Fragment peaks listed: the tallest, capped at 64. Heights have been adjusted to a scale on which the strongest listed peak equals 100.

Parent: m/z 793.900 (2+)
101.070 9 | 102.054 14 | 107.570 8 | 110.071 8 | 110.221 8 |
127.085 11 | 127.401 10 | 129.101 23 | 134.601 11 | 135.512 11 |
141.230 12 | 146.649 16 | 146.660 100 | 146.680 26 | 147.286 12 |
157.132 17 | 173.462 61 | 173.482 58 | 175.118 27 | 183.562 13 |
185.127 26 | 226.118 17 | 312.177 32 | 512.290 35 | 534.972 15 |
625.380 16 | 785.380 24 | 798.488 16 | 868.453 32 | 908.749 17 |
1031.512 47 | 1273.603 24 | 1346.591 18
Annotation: Imm-Q (101.070) | Imm-E (102.054) | Imm-H (110.071) | a2 (157.132) | y1 (175.118) | b2 (185.127) | y2 (312.177) | y4 (512.290) | y5 (625.380) | prec-NH3^2+ (785.380) | y7 (868.453) | y8 (1031.512) | y11 (1273.603)
First choice: LAEGGQYENITVHR
Est. probability: 0.99
Modified residues: none
Elemental formula: C68H107N21O23
Theoretical neutral mass: 1585.7849 Da
Explained intensity: 40%
Cleavages seen: 8 of 13
From protein: X-ray repair cross-complementing 5 (ROHU_008203, A0A498MC33)
Residues: 78-91
Protein's organism: Labeo rohita

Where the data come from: This one is from Labeo rohita. Sample details: material: intestine tissue; treatment: vehicle (PBS injection); time: 48 hours post infection. The digest was prepared with trypsin. Acquisition: HCD on Orbitrap Fusion.